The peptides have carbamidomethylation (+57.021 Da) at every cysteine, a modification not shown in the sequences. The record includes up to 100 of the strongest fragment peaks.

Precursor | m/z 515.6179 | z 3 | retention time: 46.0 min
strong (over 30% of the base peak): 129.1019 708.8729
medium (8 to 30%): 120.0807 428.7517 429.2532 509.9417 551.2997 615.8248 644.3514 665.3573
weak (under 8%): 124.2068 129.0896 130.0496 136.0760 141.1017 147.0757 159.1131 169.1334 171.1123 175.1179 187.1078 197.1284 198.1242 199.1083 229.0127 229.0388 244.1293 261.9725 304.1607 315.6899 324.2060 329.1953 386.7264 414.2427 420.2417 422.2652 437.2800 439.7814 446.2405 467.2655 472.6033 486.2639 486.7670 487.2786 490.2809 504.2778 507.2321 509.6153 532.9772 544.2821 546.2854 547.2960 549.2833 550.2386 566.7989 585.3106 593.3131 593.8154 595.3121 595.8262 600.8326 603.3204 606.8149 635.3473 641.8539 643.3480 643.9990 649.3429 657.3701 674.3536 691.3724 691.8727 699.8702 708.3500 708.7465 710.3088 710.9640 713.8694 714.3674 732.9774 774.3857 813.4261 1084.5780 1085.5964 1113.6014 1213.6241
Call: KSVESALRQLERE
P(correct): 99%
Theoretical neutral mass: 1543.8318 Da | Precursor error: +0.0 ppm | Share of listed intensity explained: 45% | Source protein: Rho-associated protein kinase 2 (ROCK2, O75116) | Location: 492-504
Fragment matches: 304.16 = y(2), 546.29 = y(4), 551.30 = y(9)++, 615.82 = y(10)++, 665.36 = y(11)++, 708.87 = y(12)++, 130.05 = y(1)-H2O, 813.43 = y(6)-NH3, 1084.58 = y(9)-NH3, 1213.62 = y(10)-NH3, 606.81 = y(10)-H2O++, 699.87 = y(12)-H2O++, 198.12 = b(2)-H2O, 199.11 = b(2)-NH3, 509.62 = precursor-H2O+++, 509.94 = precursor-NH3+++, 159.11 = internal-SV-CO, 187.11 = internal-SV

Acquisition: Sample from Homo sapiens. The sample: material: frontal cortex; clinical group: Alzheimer's disease. Digestion enzyme: Lys-N. The fragmentation method was HCD, and the measurements were made on Orbitrap Eclipse.